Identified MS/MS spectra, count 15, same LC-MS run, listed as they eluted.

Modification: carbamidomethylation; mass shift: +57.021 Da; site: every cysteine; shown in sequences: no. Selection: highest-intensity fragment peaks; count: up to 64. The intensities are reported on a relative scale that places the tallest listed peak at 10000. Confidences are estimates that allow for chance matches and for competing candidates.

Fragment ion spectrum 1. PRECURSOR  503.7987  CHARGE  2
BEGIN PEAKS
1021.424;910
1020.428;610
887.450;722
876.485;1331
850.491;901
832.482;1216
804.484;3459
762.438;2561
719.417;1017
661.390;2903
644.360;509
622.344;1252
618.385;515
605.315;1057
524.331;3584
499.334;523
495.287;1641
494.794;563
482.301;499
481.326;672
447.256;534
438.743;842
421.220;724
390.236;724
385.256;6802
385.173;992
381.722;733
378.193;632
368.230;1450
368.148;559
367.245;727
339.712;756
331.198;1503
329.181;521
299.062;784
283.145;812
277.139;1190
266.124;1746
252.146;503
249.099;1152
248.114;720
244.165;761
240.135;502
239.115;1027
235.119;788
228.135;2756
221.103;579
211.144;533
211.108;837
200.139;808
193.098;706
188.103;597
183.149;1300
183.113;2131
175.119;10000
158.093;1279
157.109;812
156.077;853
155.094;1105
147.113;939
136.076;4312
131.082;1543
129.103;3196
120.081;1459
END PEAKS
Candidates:
* LNTHRPIR (almost certain)
Intensity explained: 60%
Protein: Bifunctional chorismate mutase/prephenate dehydratase (pheA, B4EUX1)
Protein positions: 39-46
Protein's organism: Proteus mirabilis
Neutral mass: 1005.583 Da
Labelled peaks: 157.109: y1-H2O, 158.093: y1-NH3, 175.119: y1, 183.149: internal PI-CO, 200.139: a2, 211.108: b2-NH3, 211.144: internal PI, 221.103: internal TH-H2O, 228.135: b2, 239.115: internal TH, 329.181: b3, 331.198: y5-NH3^2, 339.712: y5^2, 367.245: y3-H2O, 368.230: y3-NH3, 381.722: y6-NH3^2, 385.256: y3, 390.236: y6^2, 438.743: y7-NH3^2, 447.256: y7^2, 494.794: precursor-H2O^2, 495.287: precursor-NH3^2, 524.331: y4-NH3, 605.315: b5-NH3, 622.344: b5, 661.390: y5-NH3, 762.438: y6-NH3, 804.484: a7, 832.482: b7, 876.485: y7-NH3

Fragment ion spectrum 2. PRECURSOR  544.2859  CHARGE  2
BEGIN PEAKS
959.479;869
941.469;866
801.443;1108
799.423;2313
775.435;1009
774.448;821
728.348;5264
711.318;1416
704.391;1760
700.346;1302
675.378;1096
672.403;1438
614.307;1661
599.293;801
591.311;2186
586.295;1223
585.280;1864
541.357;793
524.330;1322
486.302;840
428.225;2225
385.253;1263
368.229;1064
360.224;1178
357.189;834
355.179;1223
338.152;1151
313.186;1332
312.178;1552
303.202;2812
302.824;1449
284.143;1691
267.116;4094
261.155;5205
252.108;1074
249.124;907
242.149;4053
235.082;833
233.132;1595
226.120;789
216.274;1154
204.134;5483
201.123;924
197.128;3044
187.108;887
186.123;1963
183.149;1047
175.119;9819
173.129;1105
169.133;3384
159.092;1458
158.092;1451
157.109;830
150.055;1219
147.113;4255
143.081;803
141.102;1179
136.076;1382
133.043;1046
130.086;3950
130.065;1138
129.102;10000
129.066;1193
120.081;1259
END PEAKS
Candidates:
* RAEAWNVGGK (almost certain)
Intensity explained: 37%
Neutral mass: 1086.557 Da
Labelled peaks: 129.102: y1-H2O, 130.086: y1-NH3, 147.113: y1, 159.092: imm(W), 186.123: y2-H2O, 187.108: y2-NH3, 204.134: y2, 261.155: y3, 357.189: b3, 360.224: y4, 428.225: b4, 614.307: b5, 711.318: b6-NH3, 728.348: b6, 941.469: b9

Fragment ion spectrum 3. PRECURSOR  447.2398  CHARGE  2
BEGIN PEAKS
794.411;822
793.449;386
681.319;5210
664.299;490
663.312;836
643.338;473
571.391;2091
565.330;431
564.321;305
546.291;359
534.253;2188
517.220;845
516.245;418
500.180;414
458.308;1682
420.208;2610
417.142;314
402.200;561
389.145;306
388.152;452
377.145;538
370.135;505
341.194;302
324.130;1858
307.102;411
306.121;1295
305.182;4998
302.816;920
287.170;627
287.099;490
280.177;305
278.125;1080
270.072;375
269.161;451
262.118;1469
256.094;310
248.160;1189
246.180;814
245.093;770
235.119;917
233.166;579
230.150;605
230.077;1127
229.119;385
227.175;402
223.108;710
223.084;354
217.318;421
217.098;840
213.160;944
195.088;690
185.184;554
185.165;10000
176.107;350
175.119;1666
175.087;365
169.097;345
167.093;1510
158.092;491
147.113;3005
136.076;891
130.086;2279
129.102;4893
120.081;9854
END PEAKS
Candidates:
* VIFNDGTK (almost certain)
Intensity explained: 67%
Protein: Flagellin (fliC1, B4EYK5)
Protein positions: 225-232
Protein's organism: Proteus mirabilis
Neutral mass: 892.465 Da
Labelled peaks: 120.081: imm(F), 129.102: y1-H2O, 130.086: y1-NH3, 147.113: y1, 185.165: a2, 213.160: b2, 230.077: internal ND, 230.150: y2-H2O, 248.160: y2, 262.118: internal FN, 287.099: internal NDG, 287.170: y3-H2O, 305.182: y3, 377.145: internal FND, 402.200: y4-H2O, 420.208: y4, 516.245: y5-H2O, 517.220: y5-NH3, 534.253: y5, 663.312: y6-H2O, 664.299: y6-NH3, 681.319: y6, 794.411: y7

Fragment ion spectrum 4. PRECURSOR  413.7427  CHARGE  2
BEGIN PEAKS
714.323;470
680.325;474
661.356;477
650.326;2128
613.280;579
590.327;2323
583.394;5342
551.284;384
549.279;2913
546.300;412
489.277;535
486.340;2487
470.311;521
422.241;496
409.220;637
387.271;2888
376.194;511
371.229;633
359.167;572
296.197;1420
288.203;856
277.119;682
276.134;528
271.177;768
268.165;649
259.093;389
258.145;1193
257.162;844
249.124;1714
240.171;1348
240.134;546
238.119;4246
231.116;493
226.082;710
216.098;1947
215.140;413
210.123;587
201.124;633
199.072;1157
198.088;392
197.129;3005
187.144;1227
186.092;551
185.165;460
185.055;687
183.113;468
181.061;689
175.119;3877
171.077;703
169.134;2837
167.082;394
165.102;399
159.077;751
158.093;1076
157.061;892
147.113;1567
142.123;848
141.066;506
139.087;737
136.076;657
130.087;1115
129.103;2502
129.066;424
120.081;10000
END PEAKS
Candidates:
* NEPVVIR (almost certain)
Intensity explained: 26%
Neutral mass: 825.471 Da
Labelled peaks: 158.093: y1-NH3, 175.119: y1, 216.098: a2, 226.082: b2-H2O, 271.177: y2-NH3, 288.203: y2, 296.197: internal PVV, 387.271: y3, 486.340: y4, 583.394: y5

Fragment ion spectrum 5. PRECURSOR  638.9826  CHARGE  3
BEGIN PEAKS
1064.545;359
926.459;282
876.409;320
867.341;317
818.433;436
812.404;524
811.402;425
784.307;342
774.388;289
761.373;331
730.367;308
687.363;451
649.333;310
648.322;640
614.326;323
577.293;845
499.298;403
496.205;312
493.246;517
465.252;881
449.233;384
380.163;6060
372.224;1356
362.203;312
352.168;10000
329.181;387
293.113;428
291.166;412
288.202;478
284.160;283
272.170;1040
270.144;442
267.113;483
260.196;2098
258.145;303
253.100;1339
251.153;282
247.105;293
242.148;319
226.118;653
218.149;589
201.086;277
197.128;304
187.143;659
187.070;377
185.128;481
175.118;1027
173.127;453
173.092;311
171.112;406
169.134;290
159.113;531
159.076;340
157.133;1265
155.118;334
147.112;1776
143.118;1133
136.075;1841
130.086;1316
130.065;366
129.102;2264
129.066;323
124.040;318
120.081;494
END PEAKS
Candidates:
* ADTAHQCTIVGIAGASASGK (highly likely)
Intensity explained: 19%
Protein: Uridine kinase (udk, B4ESY8)
Protein positions: 2-21
Protein's organism: Proteus mirabilis
Neutral mass: 1913.926 Da
Labelled peaks: 129.102: y1-H2O, 130.086: y1-NH3, 147.112: y1, 159.076: a2, 173.092: y4-NH3^2, 187.070: b2, 291.166: y3, 362.203: y4, 449.233: y5, 577.293: y7, 648.322: y8, 784.307: b7, 818.433: y10, 867.341: b8-H2O, 876.409: b19-NH3^2

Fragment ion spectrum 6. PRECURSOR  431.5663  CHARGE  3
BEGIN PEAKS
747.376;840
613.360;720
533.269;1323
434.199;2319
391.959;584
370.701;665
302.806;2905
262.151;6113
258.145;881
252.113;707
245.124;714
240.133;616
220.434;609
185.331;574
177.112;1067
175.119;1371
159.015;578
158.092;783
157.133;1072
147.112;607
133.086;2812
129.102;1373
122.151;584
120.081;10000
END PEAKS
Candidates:
* KEELLFVGDSR (almost certain)
Intensity explained: 62%
Protein: Phosphoglycolate phosphatase (gph, B4F0B5)
Protein positions: 170-180
Protein's organism: Proteus mirabilis
Neutral mass: 1291.677 Da
Labelled peaks: 120.081: imm(F), 158.092: y1-NH3, 175.119: y1, 240.133: b2-H2O, 245.124: y2-NH3, 258.145: b2, 262.151: y2, 434.199: y4, 533.269: y5, 613.360: b5

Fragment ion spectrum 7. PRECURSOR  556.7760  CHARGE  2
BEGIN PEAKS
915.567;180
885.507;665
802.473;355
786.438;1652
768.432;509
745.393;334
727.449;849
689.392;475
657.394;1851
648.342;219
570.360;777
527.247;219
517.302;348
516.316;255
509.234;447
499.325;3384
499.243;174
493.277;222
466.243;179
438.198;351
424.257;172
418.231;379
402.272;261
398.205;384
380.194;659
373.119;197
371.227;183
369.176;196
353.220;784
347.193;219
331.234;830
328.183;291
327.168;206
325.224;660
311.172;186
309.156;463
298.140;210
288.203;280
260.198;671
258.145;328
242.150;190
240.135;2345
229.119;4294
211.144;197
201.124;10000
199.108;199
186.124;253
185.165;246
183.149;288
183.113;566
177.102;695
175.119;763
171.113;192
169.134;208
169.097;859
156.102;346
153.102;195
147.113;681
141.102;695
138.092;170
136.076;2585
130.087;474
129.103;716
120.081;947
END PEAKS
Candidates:
* GFYPMVAAEK (highly likely)
Intensity explained: 16%
Protein: peptidoglycan lytic exotransglycosylase (slt, B4EY49)
Protein positions: 372-381
Protein's organism: Proteus mirabilis
Neutral mass: 1111.537 Da
Labelled peaks: 120.081: imm(F), 129.103: y1-H2O, 130.087: y1-NH3, 136.076: imm(Y), 147.113: y1, 177.102: a2, 258.145: y2-H2O, 347.193: y3, 418.231: y4, 517.302: y5, 648.342: y6, 745.393: y7
Apparently also in the isolation window: DLVESAPAALK/2 at m/z 557.31, with 229.119: b2, 260.198: y2, 331.234: y3, 402.272: y4, 499.325: y5, 570.360: y6, 657.394: y7, 786.438: y8, 885.507: y9

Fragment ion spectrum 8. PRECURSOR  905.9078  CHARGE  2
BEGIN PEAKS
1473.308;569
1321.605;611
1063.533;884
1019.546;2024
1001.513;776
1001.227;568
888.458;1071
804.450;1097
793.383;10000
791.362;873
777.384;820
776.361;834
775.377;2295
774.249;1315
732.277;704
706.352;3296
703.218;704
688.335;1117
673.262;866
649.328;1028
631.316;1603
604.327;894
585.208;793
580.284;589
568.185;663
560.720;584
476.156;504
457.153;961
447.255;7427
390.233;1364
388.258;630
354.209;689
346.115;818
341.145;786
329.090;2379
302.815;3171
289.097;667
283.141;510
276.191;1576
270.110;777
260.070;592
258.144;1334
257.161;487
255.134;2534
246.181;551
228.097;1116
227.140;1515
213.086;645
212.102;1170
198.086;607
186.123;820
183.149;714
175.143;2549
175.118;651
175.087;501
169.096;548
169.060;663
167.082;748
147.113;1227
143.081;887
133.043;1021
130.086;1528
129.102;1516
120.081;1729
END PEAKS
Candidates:
* [-17.0265]-QGCQQFM[+15.9949]QSLSELQK (almost certain)
Intensity explained: 21%
Protein: Peroxidase (PMI1836, B4EZS4)
Protein positions: 32-46
Protein's organism: Proteus mirabilis
Neutral mass: 1809.801 Da
Labelled peaks: 120.081: imm(F), 129.102: y1-H2O, 130.086: y1-NH3, 133.043: imm(C(cam)), 147.113: y1, 169.060: b2, 257.161: y2-H2O, 258.144: y2-NH3, 329.090: b3, 388.258: y3, 457.153: b4, 568.185: b5-NH3, 585.208: b5, 604.327: y5, 732.277: b6, 804.450: y7

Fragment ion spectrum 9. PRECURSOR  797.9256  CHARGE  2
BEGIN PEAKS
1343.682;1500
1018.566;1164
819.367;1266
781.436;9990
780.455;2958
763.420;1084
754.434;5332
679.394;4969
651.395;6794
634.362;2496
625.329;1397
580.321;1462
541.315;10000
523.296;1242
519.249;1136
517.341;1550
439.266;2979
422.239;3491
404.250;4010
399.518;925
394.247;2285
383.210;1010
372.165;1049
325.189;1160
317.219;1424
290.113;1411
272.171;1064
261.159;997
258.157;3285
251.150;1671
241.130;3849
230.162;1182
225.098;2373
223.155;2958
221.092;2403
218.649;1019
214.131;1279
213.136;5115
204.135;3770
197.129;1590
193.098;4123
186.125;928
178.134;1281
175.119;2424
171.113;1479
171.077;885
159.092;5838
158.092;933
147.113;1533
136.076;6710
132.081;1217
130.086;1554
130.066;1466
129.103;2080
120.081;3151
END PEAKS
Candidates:
* GYSTLNNTNLLSLGK (highly likely)
Intensity explained: 22%
Neutral mass: 1593.837 Da
Labelled peaks: 129.103: y1-H2O, 130.086: y1-NH3, 136.076: imm(Y), 147.113: y1, 186.125: y2-H2O, 193.098: a2, 204.135: y2, 221.092: b2, 290.113: b3-H2O, 317.219: y3, 404.250: y4, 517.341: y5

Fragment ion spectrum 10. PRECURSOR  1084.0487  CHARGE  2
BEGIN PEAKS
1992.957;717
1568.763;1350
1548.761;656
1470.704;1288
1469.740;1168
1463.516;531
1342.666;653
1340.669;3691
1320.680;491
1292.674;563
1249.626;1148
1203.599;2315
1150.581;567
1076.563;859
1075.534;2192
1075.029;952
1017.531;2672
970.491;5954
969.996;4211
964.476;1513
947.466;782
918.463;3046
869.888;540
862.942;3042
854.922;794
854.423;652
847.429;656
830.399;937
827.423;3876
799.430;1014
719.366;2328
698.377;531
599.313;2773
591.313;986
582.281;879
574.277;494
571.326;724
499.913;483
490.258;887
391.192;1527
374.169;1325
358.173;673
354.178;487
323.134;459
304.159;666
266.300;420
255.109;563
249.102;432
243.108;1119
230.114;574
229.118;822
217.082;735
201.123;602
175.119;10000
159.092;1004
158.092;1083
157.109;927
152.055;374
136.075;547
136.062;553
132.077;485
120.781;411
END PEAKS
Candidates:
* LDVDRVEHWVAQGATVSER (almost certain)
Intensity explained: 86%
Protein: Small ribosomal subunit protein bS16 (rpsP, B4EUW4)
Protein positions: 52-70
Protein's organism: Proteus mirabilis
Neutral mass: 2166.083 Da
Labelled peaks: 157.109: y1-H2O, 158.092: y1-NH3, 159.092: imm(W), 175.119: y1, 201.123: a2, 217.082: internal SE, 229.118: b2, 230.114: internal GAT, 304.159: y2, 358.173: internal QGAT, 374.169: y3-NH3, 391.192: y3, 490.258: y4, 574.277: y5-NH3, 582.281: b5-NH3, 591.313: y5, 599.313: b5, 698.377: b6, 719.366: y7, 799.430: a7, 827.423: b7, 830.399: y8-NH3, 847.429: y8, 854.423: y15-NH3^2, 854.922: y15-NH3^2 13C, 862.942: y15^2, 918.463: y9, 947.466: b8-NH3, 964.476: b8, 969.996: y17^2, 970.491: y17^2 13C, 1017.531: y10, 1075.029: precursor-H2O^2, 1075.534: precursor-NH3^2, 1150.581: b9, 1203.599: y11, 1249.626: b10, 1292.674: a11, 1320.680: b11, 1340.669: y12, 1469.740: y13, 1568.763: y14, 1992.957: b18

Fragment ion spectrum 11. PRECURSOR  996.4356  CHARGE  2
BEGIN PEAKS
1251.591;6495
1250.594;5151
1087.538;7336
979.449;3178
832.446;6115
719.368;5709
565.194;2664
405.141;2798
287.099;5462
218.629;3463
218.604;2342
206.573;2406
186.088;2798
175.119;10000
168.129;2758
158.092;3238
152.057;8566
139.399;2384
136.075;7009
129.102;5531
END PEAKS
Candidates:
* DGNYDIYGM[+15.9949]DIGSSAIER (highly likely)
Intensity explained: 62%
Protein: Bifunctional polymyxin resistance protein ArnA (arnA, B4ETL7)
Protein positions: 338-355
Protein's organism: Proteus mirabilis
Neutral mass: 1990.857 Da
Labelled peaks: 136.075: imm(Y), 158.092: y1-NH3, 175.119: y1, 287.099: b3, 565.194: b5, 719.368: y7, 832.446: y8, 1087.538: y11-CH4SO, 1250.594: y12-CH4SO, 1251.591: y12-CH4SO 13C

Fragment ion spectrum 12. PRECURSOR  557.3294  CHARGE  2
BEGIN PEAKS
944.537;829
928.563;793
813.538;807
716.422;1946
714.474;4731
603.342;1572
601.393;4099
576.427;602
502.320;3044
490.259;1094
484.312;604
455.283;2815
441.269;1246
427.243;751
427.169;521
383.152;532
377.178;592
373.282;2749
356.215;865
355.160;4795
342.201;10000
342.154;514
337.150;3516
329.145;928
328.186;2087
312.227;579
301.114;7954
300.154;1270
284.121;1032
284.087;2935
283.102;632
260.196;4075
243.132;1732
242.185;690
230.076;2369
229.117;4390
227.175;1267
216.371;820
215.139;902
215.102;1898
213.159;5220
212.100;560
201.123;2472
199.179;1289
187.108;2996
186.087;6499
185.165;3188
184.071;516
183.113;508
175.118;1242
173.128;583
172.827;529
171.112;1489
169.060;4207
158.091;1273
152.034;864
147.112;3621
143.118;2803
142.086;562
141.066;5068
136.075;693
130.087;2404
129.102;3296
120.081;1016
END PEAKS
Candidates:
* ANDVIVELLK (almost certain)
Intensity explained: 53%
Protein: Isoleucine--tRNA ligase (ileS, B4F2T5)
Protein positions: 378-387
Protein's organism: Proteus mirabilis
Neutral mass: 1112.644 Da
Labelled peaks: 129.102: y1-H2O, 130.087: y1-NH3, 147.112: y1, 158.091: a2, 169.060: b2-NH3, 186.087: b2, 242.185: y2-H2O, 260.196: y2, 283.102: b3-H2O, 284.087: b3-NH3, 301.114: b3, 312.227: internal VIV, 328.186: internal DVI, 329.145: internal NDV, 342.201: internal IVE, 356.215: internal ELL, 373.282: y3, 383.152: b4-NH3, 441.269: internal VIVE, 455.283: internal IVEL, 484.312: y4-H2O, 502.320: y4, 601.393: y5, 714.474: y6, 813.538: y7, 928.563: y8
Apparently also in the isolation window: GIEVLLLSDR/2 at m/z 557.83, with 171.112: b2, 175.118: y1, 300.154: b3, 377.178: y3, 490.259: y4, 603.342: y5, 716.422: y6, 944.537: y8

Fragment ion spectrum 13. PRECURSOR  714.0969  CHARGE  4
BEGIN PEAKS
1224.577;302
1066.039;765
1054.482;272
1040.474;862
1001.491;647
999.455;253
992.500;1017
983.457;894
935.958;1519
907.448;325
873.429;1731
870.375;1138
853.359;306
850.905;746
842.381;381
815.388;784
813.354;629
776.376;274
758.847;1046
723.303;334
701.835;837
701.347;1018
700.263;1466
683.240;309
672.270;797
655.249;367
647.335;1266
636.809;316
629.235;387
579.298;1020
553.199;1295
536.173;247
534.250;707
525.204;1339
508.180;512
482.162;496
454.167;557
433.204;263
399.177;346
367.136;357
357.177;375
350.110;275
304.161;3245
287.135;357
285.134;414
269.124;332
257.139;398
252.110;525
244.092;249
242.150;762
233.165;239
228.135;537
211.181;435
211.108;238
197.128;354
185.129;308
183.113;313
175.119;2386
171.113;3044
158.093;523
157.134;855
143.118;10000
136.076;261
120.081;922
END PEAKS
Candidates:
* GLADDNHFIGLAIDEDRQPELTEER (almost certain)
Intensity explained: 75%
Protein: Flavodoxin (fldA, B4EV75)
Protein positions: 132-156
Protein's organism: Proteus mirabilis
Neutral mass: 2852.358 Da
Labelled peaks: 120.081: imm(F), 143.118: a2, 157.134: internal LA-CO, 158.093: y1-NH3, 171.113: b2, 175.119: y1, 185.129: internal LA, 242.150: b3, 252.110: internal NH, 257.139: internal HF-CO, 285.134: internal HF, 287.135: y2-NH3, 304.161: y2, 357.177: b4, 367.136: internal DNH, 399.177: internal NHF, 433.204: y3, 482.162: internal DDNH, 534.250: y4, 579.298: y9^2, 636.809: y10^2, 647.335: y5, 723.303: b7, 758.847: y12^2, 776.376: y6, 815.388: y13^2, 842.381: a8, 850.905: y14^2, 870.375: b8, 873.429: y7, 907.448: y15^2, 935.958: y16^2, 983.457: b9, 992.500: y17^2, 1001.491: y8, 1040.474: b10, 1066.039: y18^2

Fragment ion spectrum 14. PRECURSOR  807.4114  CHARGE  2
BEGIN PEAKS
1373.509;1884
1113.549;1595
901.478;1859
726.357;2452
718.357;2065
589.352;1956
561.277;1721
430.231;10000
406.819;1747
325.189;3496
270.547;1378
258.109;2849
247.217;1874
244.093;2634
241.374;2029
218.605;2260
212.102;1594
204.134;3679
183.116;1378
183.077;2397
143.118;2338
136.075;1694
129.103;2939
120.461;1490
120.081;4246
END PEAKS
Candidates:
* EAGIDQVIAGVMPEGK (highly likely)
Intensity explained: 40%
Protein: Copper-exporting P-type ATPase (copA, B4F1P1)
Protein positions: 836-851
Protein's organism: Proteus mirabilis
Neutral mass: 1612.808 Da
Labelled peaks: 129.103: y1-H2O, 183.077: b2-H2O, 204.134: y2, 258.109: b3, 430.231: y4, 561.277: y5, 901.478: y9

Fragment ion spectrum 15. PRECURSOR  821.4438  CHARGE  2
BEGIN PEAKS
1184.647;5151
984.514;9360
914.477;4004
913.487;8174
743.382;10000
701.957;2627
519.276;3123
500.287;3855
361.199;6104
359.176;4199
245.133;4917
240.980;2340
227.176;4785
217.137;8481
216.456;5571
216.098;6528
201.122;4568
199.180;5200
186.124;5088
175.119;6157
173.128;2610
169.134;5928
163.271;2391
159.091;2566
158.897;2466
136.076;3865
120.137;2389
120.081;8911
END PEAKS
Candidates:
* IMNVSLAGLPVGEWR (almost certain)
Intensity explained: 51%
Protein: Pseudouridine synthase (rluF, B4EZB2)
Protein positions: 208-222
Protein's organism: Proteus mirabilis
Neutral mass: 1640.873 Da
Labelled peaks: 159.091: imm(W), 173.128: internal SL-CO, 175.119: y1, 201.122: internal SL, 217.137: a2, 245.133: b2, 359.176: b3, 361.199: y2, 743.382: y6, 913.487: y8, 984.514: y9, 1184.647: y11

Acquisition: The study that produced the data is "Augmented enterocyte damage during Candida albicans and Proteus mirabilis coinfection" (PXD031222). Species in the dataset: Candida albicans and Proteus mirabilis HI4320. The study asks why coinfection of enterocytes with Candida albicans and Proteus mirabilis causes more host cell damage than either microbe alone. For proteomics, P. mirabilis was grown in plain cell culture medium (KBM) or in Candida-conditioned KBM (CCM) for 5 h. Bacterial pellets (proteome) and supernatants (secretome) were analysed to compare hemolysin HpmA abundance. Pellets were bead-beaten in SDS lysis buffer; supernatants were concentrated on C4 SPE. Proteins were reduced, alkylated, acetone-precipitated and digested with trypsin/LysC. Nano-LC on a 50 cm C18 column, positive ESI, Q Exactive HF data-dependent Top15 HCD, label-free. Sample details: strain: HI4320; medium: KBM cell culture medium; treatment: none (unconditioned medium); time: 5 h. Protease used: trypsin. Source instrument: Q Exactive HF.